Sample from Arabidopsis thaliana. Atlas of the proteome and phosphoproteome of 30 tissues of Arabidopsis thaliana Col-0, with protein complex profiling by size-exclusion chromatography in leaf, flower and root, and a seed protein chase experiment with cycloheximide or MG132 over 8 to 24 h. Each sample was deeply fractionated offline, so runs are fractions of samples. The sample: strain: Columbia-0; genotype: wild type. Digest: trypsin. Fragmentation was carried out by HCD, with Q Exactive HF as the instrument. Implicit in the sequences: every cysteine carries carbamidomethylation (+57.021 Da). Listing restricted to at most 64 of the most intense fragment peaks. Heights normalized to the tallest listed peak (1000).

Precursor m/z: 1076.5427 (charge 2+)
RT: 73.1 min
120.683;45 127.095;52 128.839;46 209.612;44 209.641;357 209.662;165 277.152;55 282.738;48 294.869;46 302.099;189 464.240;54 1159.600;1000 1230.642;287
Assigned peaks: 277.15 -> b2; 1159.60 -> y10; 1230.64 -> y11
Best match: LYSQSETLAPPQYEGEIVK (0.60)
Observed mass: 2151.071 Da